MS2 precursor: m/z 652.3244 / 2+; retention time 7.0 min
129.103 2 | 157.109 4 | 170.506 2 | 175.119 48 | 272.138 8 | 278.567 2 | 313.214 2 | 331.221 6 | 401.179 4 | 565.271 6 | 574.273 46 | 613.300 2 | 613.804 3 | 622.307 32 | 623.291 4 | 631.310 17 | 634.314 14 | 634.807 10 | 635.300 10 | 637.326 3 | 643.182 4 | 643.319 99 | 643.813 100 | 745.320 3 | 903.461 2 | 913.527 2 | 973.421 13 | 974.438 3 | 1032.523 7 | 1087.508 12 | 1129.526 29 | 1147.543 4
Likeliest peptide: RDEASGEVERR (firm)
Calculated monoisotopic mass: 1302.6276 Da
Cleavages seen: 6 of 10
Measured neutral mass: 1302.634 Da
Residues the ladder does not order: A4-E7, V8-E9
Fragment annotation: 175.12 [y1] | 331.22 [y2] | 903.46 [y8] | 1032.52 [y9] | 1147.54 [y10] | 574.27 [y10^2+] | 272.14 [b2] | 401.18 [b3] | 745.32 [b7] | 973.42 [b9] | 1129.53 [b10] | 565.27 [b10^2+] | 157.11 [y1-H2O] | 643.32 [precursor-H2O^2+] | 643.81 [precursor-NH3^2+]

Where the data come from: The study's record names Nitratidesulfovibrio vulgaris str. Hildenborough and Methanococcus maripaludis S2. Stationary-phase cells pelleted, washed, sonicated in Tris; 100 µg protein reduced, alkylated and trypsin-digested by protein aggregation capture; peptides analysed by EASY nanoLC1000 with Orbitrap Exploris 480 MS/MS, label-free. Sample details: material: whole cells; medium: CCMA medium, anaerobic, 37 °C; time: stationary phase. Protein digestion was performed with trypsin. The measurements used Orbitrap Exploris 480 as the mass spectrometer and HCD for fragmentation.